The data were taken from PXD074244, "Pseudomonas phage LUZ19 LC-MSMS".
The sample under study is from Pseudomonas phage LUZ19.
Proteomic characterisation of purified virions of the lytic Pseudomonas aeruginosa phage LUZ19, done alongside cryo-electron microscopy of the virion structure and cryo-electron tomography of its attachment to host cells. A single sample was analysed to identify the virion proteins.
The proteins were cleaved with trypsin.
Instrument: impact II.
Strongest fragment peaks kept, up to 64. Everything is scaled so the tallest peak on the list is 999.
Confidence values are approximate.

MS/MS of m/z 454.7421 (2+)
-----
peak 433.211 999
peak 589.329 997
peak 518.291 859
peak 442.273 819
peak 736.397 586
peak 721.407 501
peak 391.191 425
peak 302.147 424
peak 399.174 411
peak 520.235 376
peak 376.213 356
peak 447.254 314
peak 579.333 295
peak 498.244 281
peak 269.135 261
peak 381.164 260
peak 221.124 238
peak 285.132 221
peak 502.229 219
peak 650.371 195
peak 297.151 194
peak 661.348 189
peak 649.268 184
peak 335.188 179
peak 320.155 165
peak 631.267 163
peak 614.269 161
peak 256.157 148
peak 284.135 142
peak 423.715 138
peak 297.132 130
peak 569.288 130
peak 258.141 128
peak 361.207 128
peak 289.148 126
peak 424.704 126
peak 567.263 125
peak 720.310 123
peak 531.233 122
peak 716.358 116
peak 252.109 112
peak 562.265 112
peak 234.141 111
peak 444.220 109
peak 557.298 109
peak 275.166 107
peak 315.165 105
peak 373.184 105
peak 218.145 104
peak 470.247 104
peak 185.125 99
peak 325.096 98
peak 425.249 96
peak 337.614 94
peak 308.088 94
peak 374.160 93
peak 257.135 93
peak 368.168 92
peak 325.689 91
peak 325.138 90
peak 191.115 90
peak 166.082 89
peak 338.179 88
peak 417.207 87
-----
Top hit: ATFAAATQK (confidence 99%)
Theoretical neutral mass: 907.4763 Da
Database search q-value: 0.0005
Protein: Phage particle protein (gp48, A9J7E5)
Species: Pseudomonas phage
Neutral mass: 907.470 Da
Interpreted peaks: 275.17 is y_2, 376.21 is y_3, 447.25 is y_4, 518.29 is y_5, 589.33 is y_6, 736.40 is y_7, 320.16 is b_3, 391.19 is b_4, 258.14 is y_2-NH3, 302.15 is b_3-H2O, 373.18 is b_4-H2O, 444.22 is b_5-H2O, 315.17 is internal-AAAT